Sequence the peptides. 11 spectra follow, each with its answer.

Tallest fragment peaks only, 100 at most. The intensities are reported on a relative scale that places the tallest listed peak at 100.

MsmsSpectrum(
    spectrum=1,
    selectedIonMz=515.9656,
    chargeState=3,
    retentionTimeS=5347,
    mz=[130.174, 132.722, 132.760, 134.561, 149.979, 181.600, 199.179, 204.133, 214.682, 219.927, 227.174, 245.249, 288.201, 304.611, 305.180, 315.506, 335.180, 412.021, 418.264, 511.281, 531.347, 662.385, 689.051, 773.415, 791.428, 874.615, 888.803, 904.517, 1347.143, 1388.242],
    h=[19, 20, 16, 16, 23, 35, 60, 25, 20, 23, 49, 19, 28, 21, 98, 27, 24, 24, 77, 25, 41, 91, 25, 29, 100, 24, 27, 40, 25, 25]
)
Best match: LIGVSTALEMILTGK (99%)
Modified residues: none | Elemental formula: C69H124N16O21S | Backbone bonds with an ion: 8 of 14 | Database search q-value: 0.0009 | Residues the ladder does not order: G3-A7, G14-K15
Peak assignments:
  791.428 y(7)
  305.180 y(3)
  662.385 y(6)
  418.264 y(4)
  199.179 a(2)
  227.174 b(2)
  531.347 y(5)
  904.517 y(8)
  773.415 y(7)-H2O
  204.133 y(2)

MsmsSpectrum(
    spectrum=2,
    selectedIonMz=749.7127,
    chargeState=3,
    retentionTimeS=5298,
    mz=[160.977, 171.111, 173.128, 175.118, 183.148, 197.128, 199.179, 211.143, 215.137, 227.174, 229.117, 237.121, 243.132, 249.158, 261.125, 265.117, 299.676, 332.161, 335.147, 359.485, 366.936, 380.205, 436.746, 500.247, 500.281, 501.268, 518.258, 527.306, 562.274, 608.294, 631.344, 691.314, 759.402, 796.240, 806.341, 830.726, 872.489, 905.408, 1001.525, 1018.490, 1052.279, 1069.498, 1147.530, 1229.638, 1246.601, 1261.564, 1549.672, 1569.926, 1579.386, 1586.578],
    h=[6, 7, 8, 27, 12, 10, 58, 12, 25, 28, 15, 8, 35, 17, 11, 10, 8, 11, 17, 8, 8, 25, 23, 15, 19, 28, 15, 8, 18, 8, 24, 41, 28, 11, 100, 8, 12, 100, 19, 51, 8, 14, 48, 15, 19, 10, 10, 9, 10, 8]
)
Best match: M[Oxidation]LASVLQLEVEIVDENLC[Carbamidomethyl]R (99%)
Modified residues: oxidation on M1 and carbamidomethylation on C18 | Elemental formula: C95H163N25O33S2 | Backbone bonds with an ion: 15 of 18 | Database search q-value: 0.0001 | Residues the ladder does not order: M1-L2, S4-V5, N16-L17
Peak assignments:
  905.408 y(7)
  806.341 y(6)
  1018.490 y(8)
  1147.530 y(9)
  691.314 y(5)
  243.132 int LE
  759.402 b(7)
  175.118 y(1)
  215.137 int LE-CO
  631.344 b(6)
  1246.601 y(10)
  1001.525 b(9)
  562.274 y(4)
  335.147 y(2)
  518.258 b(5)
  229.117 int EV
  500.247 b(5)-H2O
  1229.638 b(11)
  872.489 b(8)
  332.161 b(3)
  261.125 b(2)
  197.128 b(2)-CH4SO

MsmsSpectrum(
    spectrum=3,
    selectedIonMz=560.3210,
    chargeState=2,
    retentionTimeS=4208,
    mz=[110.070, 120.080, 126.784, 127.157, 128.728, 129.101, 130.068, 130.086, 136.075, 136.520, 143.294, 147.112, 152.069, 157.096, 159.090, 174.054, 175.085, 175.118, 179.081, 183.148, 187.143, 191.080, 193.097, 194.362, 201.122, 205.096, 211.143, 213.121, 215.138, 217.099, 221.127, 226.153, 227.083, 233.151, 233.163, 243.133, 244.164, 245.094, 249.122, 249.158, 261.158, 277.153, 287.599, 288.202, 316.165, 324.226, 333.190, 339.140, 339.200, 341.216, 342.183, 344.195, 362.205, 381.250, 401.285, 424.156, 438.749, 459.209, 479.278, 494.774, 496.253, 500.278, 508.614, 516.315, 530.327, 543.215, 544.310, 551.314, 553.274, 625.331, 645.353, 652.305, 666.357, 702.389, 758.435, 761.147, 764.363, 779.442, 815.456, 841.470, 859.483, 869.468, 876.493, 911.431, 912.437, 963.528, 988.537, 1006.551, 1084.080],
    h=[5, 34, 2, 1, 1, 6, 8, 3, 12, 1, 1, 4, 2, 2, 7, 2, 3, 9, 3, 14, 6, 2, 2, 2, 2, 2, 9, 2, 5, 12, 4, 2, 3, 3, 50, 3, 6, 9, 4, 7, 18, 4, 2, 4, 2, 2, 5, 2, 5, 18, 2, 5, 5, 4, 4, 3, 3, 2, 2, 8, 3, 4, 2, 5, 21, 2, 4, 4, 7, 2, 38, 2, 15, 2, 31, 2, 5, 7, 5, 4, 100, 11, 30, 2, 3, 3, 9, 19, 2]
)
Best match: LFTLDELIR (99%)
Modified residues: none | Elemental formula: C52H86N12O15 | Backbone bonds with an ion: 8 of 8 | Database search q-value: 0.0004 | Residues the ladder does not order: none
Peak assignments:
  859.483 y(7)
  233.163 a(2)
  645.353 y(5)
  120.080 Imm-F
  758.435 y(6)
  530.327 y(4)
  1006.551 y(8)
  261.158 b(2)
  988.537 y(8)-H2O
  175.118 y(1)
  494.774 y(8)-H2O 2+
  187.143 int TL-CO
  362.205 b(3)
  344.195 b(3)-H2O
  215.138 int TL
  221.127 int FT-CO
  401.285 y(3)
  288.202 y(2)
  551.314 precursor-H2O 2+
  841.470 y(7)-H2O
  249.122 int FT
  243.133 int EL
  459.209 int TLDE

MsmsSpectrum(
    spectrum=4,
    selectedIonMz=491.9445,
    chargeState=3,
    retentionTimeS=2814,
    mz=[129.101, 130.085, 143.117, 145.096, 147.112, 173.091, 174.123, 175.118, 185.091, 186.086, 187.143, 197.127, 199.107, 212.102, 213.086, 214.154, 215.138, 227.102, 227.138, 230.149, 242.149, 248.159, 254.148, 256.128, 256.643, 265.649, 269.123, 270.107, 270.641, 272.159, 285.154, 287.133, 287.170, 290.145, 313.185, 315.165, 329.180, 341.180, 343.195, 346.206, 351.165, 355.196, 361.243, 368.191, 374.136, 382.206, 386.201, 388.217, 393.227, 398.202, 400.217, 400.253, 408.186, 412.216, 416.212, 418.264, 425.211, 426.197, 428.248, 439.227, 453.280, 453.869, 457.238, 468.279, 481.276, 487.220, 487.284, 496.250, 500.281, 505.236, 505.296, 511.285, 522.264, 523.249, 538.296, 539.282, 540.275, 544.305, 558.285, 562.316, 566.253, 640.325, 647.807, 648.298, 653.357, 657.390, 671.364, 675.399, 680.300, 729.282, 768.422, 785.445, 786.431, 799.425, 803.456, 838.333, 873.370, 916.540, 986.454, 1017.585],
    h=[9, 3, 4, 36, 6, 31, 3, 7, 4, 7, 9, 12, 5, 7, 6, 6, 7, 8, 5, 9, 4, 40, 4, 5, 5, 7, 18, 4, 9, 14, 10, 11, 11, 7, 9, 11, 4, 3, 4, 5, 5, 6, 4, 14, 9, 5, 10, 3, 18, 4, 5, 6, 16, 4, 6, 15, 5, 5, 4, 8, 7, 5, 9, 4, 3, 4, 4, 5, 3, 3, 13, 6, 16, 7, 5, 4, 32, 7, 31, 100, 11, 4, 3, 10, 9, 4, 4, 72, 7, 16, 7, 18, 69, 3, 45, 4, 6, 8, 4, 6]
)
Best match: TAVGQTIQIGSGITK (99%)
Modified residues: none | Elemental formula: C63H112N18O22 | Backbone bonds with an ion: 13 of 14 | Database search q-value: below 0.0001 | Residues the ladder does not order: T1-A2
Peak assignments:
  562.316 y(6)
  675.399 y(7)
  786.431 y(8)-NH3
  803.456 y(8)
  248.159 y(2)
  145.096 a(2)
  540.275 b(6)-H2O
  558.285 b(6)
  173.091 b(2)
  393.227 y(8)-H2O 2+
  785.445 y(8)-H2O
  269.123 int GQT-H2O
  418.264 y(4)
  272.159 b(3)
  505.296 y(5)
  197.127 int TI-H2O
  287.133 int GQT
  315.165 int IGSG
  285.154 int VGQ
  386.201 int VGQT
  129.101 y(1)-H2O
  230.149 y(2)-H2O
  187.143 int TI-CO
  653.357 b(7)-H2O
  457.238 b(5)
  439.227 b(5)-H2O
  916.540 y(9)
  186.086 int GQ
  544.305 y(6)-H2O
  215.138 int TI
  1017.585 y(10)
  147.112 y(1)
  214.154 int IQ-CO
  400.253 y(4)-H2O
  400.217 int GQTI
  657.390 y(7)-H2O
  671.364 b(7)
  329.180 b(4)
  254.148 b(3)-H2O
  361.243 y(3)
  242.149 int IQ
  487.284 y(5)-H2O
  343.195 int QTI
  130.085 y(1)-NH3
  799.425 b(8)

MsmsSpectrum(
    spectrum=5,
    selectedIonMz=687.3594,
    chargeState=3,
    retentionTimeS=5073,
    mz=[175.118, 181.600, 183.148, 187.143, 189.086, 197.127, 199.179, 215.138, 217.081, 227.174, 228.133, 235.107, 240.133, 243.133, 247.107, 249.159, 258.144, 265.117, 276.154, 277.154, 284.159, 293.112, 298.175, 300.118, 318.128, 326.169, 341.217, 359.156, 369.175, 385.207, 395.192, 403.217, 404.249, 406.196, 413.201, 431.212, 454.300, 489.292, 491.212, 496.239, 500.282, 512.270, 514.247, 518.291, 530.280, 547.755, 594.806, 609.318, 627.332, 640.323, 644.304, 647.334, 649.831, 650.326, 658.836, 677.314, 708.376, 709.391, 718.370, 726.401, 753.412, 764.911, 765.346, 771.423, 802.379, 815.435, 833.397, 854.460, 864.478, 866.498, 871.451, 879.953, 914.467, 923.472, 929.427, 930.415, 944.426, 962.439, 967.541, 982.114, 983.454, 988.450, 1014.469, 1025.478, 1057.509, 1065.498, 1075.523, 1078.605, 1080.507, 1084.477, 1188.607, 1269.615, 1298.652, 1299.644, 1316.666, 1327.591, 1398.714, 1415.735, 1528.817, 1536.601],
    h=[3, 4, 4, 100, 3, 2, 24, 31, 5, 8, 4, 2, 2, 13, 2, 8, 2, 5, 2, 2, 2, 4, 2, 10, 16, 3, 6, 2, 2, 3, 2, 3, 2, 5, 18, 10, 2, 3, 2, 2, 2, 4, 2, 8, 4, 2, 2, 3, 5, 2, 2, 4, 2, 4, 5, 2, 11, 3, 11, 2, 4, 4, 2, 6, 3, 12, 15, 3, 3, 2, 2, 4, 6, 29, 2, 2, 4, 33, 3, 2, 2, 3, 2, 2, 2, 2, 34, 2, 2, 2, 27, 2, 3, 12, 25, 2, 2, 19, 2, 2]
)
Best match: TLSETIVQLIEDAENKEK (99%)
Modified residues: none | Elemental formula: C88H150N22O34 | Backbone bonds with an ion: 15 of 17 | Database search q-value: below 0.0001 | Residues the ladder does not order: T1-L2, E17-K18
Peak assignments:
  187.143 a(2)
  1075.523 y(9)
  962.439 y(8)
  215.138 b(2)
  923.472 y(16) 2+
  1188.607 y(10)
  1316.666 y(11)
  199.179 int LI-CO
  1415.735 y(12)
  413.201 b(4)-H2O
  318.128 int SET
  833.397 y(7)
  243.133 int IE
  1299.644 y(11)-NH3
  815.435 y(14) 2+
  708.376 y(12) 2+
  718.370 y(6)
  431.212 b(4)
  300.118 int SET-H2O
  227.174 int LI
  518.291 y(4)
  914.467 y(16)-H2O 2+
  341.217 int IVQ
  217.081 int SE
  627.332 b(6)-H2O
  658.836 y(11) 2+
  944.426 y(8)-H2O
  228.133 int VQ
  764.911 y(13) 2+
  647.334 y(5)
  879.953 y(15) 2+
  650.326 y(11)-NH3 2+
  1298.652 y(11)-H2O
  403.217 a(4)
  854.460 b(8)-H2O
  967.541 b(9)-H2O
  189.086 int SE-CO
  500.282 y(4)-H2O
  454.300 int IVQL
  726.401 b(7)-H2O
  404.249 y(3)
  258.144 y(2)-H2O
  284.159 b(3)-H2O
  1057.509 y(9)-H2O
  594.806 y(10) 2+
  197.127 b(2)-H2O
  1398.714 y(12)-NH3
  514.247 b(5)-H2O
  649.831 y(11)-H2O 2+
  1528.817 y(13)
  276.154 y(2)
  871.451 y(15)-NH3 2+

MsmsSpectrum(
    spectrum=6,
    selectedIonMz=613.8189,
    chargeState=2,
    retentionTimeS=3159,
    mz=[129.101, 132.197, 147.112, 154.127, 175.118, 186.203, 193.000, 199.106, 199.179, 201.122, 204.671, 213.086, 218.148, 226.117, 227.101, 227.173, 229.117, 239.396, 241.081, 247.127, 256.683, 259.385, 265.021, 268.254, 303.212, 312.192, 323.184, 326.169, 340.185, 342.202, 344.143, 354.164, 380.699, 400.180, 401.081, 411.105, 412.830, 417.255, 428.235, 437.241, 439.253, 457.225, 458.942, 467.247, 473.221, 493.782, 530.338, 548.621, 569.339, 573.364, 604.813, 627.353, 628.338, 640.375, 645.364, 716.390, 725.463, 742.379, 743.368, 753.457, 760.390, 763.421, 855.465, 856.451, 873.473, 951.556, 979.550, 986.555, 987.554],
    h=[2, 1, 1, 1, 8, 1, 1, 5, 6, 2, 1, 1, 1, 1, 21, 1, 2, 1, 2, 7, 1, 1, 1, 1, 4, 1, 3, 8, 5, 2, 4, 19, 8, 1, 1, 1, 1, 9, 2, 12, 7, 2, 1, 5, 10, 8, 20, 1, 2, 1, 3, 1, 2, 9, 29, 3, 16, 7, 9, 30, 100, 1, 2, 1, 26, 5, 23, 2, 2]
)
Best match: [Gln->pyro-Glu]-QELIDDLNKR (99%)
Modified residues: cyclisation to pyroglutamate on the N-terminus | Elemental formula: C52H87N15O19 | Backbone bonds with an ion: 8 of 9 | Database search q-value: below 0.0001 | Residues the ladder does not order: Q1-E2
Peak assignments:
  760.390 y(6)
  645.364 y(5)
  873.473 y(7)
  530.338 y(4)
  354.164 b(3)
  437.241 y(7) 2+
  417.255 y(3)
  743.368 y(6)-NH3
  493.782 y(8) 2+
  380.699 y(6) 2+
  175.118 y(1)
  326.169 a(3)
  742.379 y(6)-H2O
  439.253 a(4)
  199.179 int LI-CO
  467.247 b(4)
  344.143 int IDD
  303.212 y(2)
  323.184 y(5) 2+
  604.813 precursor-H2O 2+
  241.081 b(2)
  987.554 y(8) iso1
  986.555 y(8)
  229.117 int ID
  855.465 y(7)-H2O
  428.235 y(7)-H2O 2+
  628.338 y(5)-NH3
  201.122 int ID-CO
  342.202 int LID
  457.225 int LIDD
  856.451 y(7)-NH3
  627.353 y(5)-H2O
  213.086 a(2)
  227.173 int LI

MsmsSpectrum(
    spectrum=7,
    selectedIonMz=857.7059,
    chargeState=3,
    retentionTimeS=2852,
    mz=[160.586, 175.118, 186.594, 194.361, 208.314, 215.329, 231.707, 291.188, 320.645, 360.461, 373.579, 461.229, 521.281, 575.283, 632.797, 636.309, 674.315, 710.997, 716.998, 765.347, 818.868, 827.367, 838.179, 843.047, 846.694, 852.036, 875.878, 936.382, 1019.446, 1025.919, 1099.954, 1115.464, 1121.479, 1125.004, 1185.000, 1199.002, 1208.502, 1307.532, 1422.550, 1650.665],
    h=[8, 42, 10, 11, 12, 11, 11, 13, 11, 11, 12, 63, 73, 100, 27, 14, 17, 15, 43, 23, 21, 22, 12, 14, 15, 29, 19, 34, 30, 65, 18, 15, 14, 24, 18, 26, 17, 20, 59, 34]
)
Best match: FC[Carbamidomethyl]DELRDQNEDIDREDFAQR (90%)
Modified residues: carbamidomethylation on C2 | Elemental formula: C105H159N33O41S | Backbone bonds with an ion: 10 of 19 | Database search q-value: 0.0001 | Residues the ladder does not order: F1-D3, E4-R6, Q8-E10, I12-D13, F17-Q19
Peak assignments:
  575.283 y(9) 2+
  521.281 y(4)
  1025.919 b(16) 2+
  461.229 y(7) 2+
  1422.550 b(11)
  716.998 y(17) 3+
  175.118 y(1)
  1650.665 b(13)
  936.382 b(7)
  1019.446 y(8)-NH3
  852.036 precursor-NH3 3+
  632.797 y(10) 2+
  1199.002 b(19) 2+
  765.347 y(6)
  1307.532 b(10)
  875.878 y(14) 2+
  636.309 y(5)

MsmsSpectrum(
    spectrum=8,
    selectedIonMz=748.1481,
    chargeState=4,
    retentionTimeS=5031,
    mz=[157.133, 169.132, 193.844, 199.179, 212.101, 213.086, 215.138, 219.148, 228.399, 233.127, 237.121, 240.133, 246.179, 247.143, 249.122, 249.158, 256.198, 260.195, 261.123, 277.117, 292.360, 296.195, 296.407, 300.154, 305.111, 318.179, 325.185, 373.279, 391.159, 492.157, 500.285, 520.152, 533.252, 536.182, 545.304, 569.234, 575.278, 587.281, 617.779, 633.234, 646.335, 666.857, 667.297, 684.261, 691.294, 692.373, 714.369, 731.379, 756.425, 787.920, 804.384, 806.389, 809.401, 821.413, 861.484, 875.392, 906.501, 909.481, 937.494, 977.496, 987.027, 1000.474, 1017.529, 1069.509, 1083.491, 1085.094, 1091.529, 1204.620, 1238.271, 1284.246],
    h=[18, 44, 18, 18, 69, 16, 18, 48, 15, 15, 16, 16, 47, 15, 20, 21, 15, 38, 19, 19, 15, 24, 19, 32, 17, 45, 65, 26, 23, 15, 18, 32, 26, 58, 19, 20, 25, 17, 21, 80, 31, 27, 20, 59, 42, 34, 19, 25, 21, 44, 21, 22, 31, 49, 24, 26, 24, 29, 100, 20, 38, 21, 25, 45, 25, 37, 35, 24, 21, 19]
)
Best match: FVAINFEPVVGEILEKIDDGQM[Oxidation]GVILK (99%)
Modified residues: oxidation on M22 | Elemental formula: C137H221N31O41S | Backbone bonds with an ion: 15 of 26 | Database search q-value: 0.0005 | Residues the ladder does not order: F1-V2, I4-N5, P8-V9, G11-I13, G20-V24, L26-K27
Peak assignments:
  937.494 y(17) 2+
  821.413 b(7)
  219.148 a(2)
  318.179 b(3)
  787.920 y(14) 2+
  260.195 y(2)
  987.027 y(18) 2+
  1085.094 y(20) 2+
  1091.529 y(10)
  692.373 b(6)
  300.154 int GEI
  666.857 y(12) 2+
  373.279 y(3)
  1017.529 b(9)
  731.379 y(13) 2+
  296.195 int PVV
  861.484 y(8)
  1204.620 y(11)
  391.159 int NFE
  804.384 b(7)-NH3
  545.304 b(5)
  247.143 b(2)

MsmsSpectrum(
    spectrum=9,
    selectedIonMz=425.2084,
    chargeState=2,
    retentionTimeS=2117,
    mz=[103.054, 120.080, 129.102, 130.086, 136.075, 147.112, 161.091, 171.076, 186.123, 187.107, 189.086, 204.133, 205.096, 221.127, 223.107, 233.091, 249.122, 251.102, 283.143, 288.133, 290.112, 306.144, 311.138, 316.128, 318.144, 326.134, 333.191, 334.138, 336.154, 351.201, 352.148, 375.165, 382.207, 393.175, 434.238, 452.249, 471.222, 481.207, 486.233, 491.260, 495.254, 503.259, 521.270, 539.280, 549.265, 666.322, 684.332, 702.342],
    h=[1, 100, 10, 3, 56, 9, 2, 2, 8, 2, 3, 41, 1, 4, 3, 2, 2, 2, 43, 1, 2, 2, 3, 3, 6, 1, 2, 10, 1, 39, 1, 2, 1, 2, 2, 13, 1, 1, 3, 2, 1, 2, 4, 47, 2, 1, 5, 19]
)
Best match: FYSTFGK (99%)
Modified residues: none | Elemental formula: C42H56N8O11 | Backbone bonds with an ion: 6 of 6 | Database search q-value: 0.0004 | Residues the ladder does not order: none
Peak assignments:
  120.080 Imm-F
  136.075 Imm-Y
  539.280 y(5)
  283.143 a(2)
  204.133 y(2)
  351.201 y(3)
  702.342 y(6)
  452.249 y(4)
  334.138 int YST-H2O
  129.102 y(1)-H2O
  147.112 y(1)
  186.123 y(2)-H2O
  318.144 int STF-H2O
  684.332 y(6)-H2O
  521.270 y(5)-H2O
  221.127 int TF-CO
  130.086 y(1)-NH3
  311.138 b(2)
  223.107 int YS-CO
  189.086 int ST
  393.175 int STFG
  251.102 int YS
  434.238 y(4)-H2O
  333.191 y(3)-H2O
  171.076 int ST-H2O
  187.107 y(2)-NH3
  306.144 int TFG
  233.091 int YS-H2O
  161.091 int ST-CO
  249.122 int TF
  205.096 int FG
  352.148 int YST
  336.154 int STF
  288.133 int TFG-H2O
  481.207 b(4)-H2O

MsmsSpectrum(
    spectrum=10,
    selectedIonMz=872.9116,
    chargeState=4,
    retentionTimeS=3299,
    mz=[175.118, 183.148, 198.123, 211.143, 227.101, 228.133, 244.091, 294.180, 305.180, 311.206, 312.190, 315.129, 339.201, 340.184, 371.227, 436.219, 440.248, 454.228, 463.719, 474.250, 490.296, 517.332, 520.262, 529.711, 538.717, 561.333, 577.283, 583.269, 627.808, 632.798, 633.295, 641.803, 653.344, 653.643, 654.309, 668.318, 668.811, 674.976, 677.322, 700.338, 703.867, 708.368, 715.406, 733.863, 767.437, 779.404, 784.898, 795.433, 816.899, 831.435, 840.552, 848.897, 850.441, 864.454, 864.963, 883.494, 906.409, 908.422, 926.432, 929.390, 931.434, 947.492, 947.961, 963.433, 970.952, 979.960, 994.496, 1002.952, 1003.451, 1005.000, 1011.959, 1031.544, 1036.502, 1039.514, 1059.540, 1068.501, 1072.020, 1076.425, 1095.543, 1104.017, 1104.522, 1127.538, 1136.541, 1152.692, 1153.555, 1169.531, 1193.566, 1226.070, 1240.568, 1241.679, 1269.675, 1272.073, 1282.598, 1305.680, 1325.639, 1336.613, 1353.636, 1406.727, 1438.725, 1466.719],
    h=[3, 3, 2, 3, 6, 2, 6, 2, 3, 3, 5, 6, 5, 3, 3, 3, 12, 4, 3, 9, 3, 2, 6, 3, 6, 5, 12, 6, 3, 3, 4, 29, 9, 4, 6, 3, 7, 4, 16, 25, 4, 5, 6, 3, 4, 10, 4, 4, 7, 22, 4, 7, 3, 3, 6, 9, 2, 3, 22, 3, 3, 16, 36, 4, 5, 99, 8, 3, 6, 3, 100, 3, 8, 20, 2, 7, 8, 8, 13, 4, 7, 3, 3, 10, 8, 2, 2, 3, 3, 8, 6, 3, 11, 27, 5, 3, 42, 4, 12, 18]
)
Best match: LDRWEPELNEAIPNDERDTTM[Oxidation]PAAM[Oxidation]ATTLR (99%)
Modified residues: oxidation on M21 and oxidation on M25 | Elemental formula: C146H234N42O53S2 | Backbone bonds with an ion: 17 of 29 | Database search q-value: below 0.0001 | Residues the ladder does not order: L1-E5, P6-E7, E16-M21, T27-L29
Peak assignments:
  1011.959 y(18) 2+
  979.960 y(18)-CH4SO 2+
  1353.636 b(11)
  641.803 b(10) 2+
  700.338 b(5)
  926.432 b(7)
  1039.514 b(8)
  1466.719 b(12)
  947.492 y(9)
  677.322 b(11) 2+
  577.283 b(9) 2+
  1438.725 a(12)
  1282.598 b(10)
  779.404 y(7)
  474.250 y(9) 2+
  883.494 y(9)-CH4SO
  1072.020 y(20)-CH4SO 2+
  1153.555 b(9)
  1036.502 y(19)-CH4SO 2+
  1068.501 y(19) 2+
  848.897 y(15) 2+
  816.899 y(15)-CH4SO 2+
  1104.522 y(20) 2+ iso1
  668.811 b(11)-NH3 2+
  715.406 y(7)-CH4SO
  1003.451 y(18)-NH3 2+
  315.129 int NEA
  654.309 int PELNEA
  244.091 int NE
  227.101 int EP
  520.262 b(8) 2+
  583.269 int PELNE
  1325.639 a(11)
  561.333 y(5)
  708.368 y(6)
  1104.017 y(20) 2+
  633.295 b(10)-NH3 2+
  454.228 int PELN
  963.433 y(17) 2+
  674.976 y(18) 3+
  183.148 int IP-CO
  632.798 b(10)-H2O 2+
  908.422 b(7)-H2O
  340.184 int PEL
  1002.952 y(18)-H2O 2+
  1136.541 b(9)-NH3
  1336.613 b(11)-NH3
  211.143 int IP
  463.719 b(7) 2+
  175.118 y(1)
  931.434 y(17)-CH4SO 2+
  850.441 y(8)
  733.863 b(12) 2+
  490.296 y(4)
  668.318 b(11)-H2O 2+
  228.133 int LN
  906.409 y(16) 2+

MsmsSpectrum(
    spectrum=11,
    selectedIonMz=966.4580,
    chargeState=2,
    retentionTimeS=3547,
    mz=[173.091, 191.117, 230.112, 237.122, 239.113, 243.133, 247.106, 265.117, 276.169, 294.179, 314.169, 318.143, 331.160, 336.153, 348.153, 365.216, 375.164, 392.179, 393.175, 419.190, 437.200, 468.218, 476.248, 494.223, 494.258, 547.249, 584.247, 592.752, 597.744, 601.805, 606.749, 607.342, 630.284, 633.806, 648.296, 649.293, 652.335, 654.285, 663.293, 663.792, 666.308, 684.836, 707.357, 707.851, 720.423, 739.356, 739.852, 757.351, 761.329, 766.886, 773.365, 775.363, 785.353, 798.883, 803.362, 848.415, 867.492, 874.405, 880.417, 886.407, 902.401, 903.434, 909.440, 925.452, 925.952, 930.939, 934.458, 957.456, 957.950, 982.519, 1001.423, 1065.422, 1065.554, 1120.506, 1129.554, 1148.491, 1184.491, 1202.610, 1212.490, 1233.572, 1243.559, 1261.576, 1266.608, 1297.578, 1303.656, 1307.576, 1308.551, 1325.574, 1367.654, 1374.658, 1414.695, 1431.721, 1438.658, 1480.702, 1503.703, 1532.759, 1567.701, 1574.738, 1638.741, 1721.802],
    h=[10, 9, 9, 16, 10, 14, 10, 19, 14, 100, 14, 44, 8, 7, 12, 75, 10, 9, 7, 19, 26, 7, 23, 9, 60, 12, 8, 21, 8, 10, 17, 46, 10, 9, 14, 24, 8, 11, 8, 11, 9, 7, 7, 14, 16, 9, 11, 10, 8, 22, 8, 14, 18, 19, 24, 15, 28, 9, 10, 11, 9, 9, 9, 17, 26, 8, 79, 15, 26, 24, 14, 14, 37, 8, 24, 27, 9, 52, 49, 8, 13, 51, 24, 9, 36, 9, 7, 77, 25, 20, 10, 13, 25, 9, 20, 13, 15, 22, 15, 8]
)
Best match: ATYTQTHM[Oxidation]DFIIEAFK (99%)
Modified residues: oxidation on M8 | Elemental formula: C88H130N20O27S | Backbone bonds with an ion: 14 of 15 | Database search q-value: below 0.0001 | Residues the ladder does not order: F15-K16
Peak assignments:
  294.179 y(2)
  934.458 precursor-CH4SO 2+
  1325.574 b(11)
  365.216 y(3)
  494.258 y(4)
  1202.610 y(10)-CH4SO
  1261.576 b(11)-CH4SO
  1212.490 b(10)
  607.342 y(5)
  318.143 b(3)-H2O
  1065.554 y(9)-CH4SO
  1303.656 y(11)-CH4SO
  867.492 y(7)
  1148.491 b(10)-CH4SO
  437.200 b(4)
  957.950 precursor-NH3 2+
  1367.654 y(11)
  1438.658 b(12)
  982.519 y(8)
  803.362 b(7)
  1129.554 y(9)
  1266.608 y(10)
  476.248 y(4)-H2O
  1574.738 b(14)-CH4SO
  766.886 y(13)-CH4SO 2+
  1374.658 b(12)-CH4SO
  1503.703 b(13)-CH4SO
  419.190 b(4)-H2O
  798.883 y(13) 2+
  265.117 int TY
  785.353 b(7)-H2O
  606.749 b(10) 2+
  237.122 int TY-CO
  720.423 y(6)
  1567.701 b(13)
  848.415 y(14)-CH4SO 2+
  957.456 precursor-H2O 2+
  1638.741 b(14)
  276.169 y(2)-H2O
  314.169 int IEA
  243.133 int IE
  1065.422 b(9)
  1001.423 b(9)-CH4SO
  648.296 b(6)-H2O
  1431.721 y(12)-CH4SO
  1532.759 y(13)-CH4SO
  348.153 int EAF
  547.249 b(5)-H2O
  739.852 y(12)-NH3 2+
  654.285 b(11)-H2O 2+
  663.792 b(11) 2+ iso1
  375.164 int YTQ-H2O
  247.106 int TY-H2O
  239.113 int TH
  880.417 y(14) 2+
  173.091 b(2)
  1307.576 b(11)-H2O
  1297.578 a(11)
  230.112 int TQ
  739.356 y(12)-H2O 2+
  666.308 b(6)
  633.806 y(10) 2+
  494.223 int TYTQ
  1184.491 a(10)
  331.160 int TQT
  663.293 b(11) 2+
  1721.802 b(15)-CH4SO
  597.744 b(10)-H2O 2+
  930.939 y(15) 2+
  468.218 int TQTH
  1308.551 b(11)-NH3
  336.153 b(3)
  393.175 int YTQ

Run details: Proteins were subjected to digestion with trypsin. Peptides were fragmented with HCD and the spectra were recorded on Orbitrap Fusion Lumos.